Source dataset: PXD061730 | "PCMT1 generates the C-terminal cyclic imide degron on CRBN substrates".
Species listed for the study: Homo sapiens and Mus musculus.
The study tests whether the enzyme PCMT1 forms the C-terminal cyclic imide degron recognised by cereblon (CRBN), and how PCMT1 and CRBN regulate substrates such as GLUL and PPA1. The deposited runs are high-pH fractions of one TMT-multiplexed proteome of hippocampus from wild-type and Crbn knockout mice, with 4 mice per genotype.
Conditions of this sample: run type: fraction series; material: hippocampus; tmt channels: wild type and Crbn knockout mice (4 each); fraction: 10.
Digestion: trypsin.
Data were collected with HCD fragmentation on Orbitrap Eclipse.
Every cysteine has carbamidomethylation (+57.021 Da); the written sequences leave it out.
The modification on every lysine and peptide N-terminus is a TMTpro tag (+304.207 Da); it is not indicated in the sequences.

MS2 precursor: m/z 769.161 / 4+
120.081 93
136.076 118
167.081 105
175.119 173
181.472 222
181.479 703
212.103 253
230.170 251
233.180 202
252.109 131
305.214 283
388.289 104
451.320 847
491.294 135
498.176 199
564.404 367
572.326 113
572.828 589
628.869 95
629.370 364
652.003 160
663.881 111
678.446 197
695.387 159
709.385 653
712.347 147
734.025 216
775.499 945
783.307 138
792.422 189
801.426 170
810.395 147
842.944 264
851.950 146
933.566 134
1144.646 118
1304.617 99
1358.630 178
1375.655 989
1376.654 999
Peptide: KYEDICPSTHNMDVPNIK
Probability correct: 99%
Alternatives: none in contention
Chemical formula: C116[13C]21H220N28[15N]6O40S2 | Intensity explained: 54% | Bond coverage: 11 of 17 | Order not shown by the fragments: K1-D4, P7-S8, H10-N11, M12-D13
Ion assignments: 136.076 imm(Y); 212.103 int. PN; 252.109 int. HN; 305.214 whole tag; 451.320 y(1); 498.176 int. HNMD; 564.404 y(2); 572.828 b(4) 2+; 629.370 b(5) 2+; 652.003 b(11) 3+; 678.446 y(3); 709.385 b(6) 2+; 734.025 b(13) 3+; 775.499 y(4); 792.422 b(8)-H2O 2+; 801.426 b(8) 2+; 842.944 b(9)-H2O 2+; 851.950 b(9) 2+; 1144.646 b(4)